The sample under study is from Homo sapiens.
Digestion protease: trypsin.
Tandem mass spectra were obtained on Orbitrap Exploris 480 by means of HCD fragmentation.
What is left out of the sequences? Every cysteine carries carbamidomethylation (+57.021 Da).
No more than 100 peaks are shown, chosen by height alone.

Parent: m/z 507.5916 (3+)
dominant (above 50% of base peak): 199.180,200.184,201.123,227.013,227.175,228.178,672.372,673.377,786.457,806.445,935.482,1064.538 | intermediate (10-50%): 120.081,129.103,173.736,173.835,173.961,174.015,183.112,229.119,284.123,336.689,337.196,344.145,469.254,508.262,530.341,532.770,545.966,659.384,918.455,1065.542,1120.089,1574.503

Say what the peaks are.
m/z 530.341: y(4)
m/z 659.384: y(5) +E
m/z 806.445: y(6) +F
m/z 935.482: y(7) +E
m/z 1064.538: y(8) +E
m/z 532.770: y(8) 2+
m/z 229.119: b(2) +LD
m/z 344.145: b(3) +D
m/z 129.103: y(1)-H2O
m/z 918.455: y(7)-NH3
m/z 201.123: a(2)
m/z 120.081: imm F
m/z 1065.542: y(8) isotope

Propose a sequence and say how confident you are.
LDDIEEFENIRK, near certain, 99%

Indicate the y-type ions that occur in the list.
y4, y5, y6, y7 and y8.

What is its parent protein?
Anaphase-promoting complex subunit CDC26 (CDC26, Q8NHZ8), residues 13 to 24.

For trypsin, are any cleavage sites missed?
The peptide has 1, after R11.

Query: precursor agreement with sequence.
From the calculated m/z, 507.5912, an error of +0.7 ppm follows.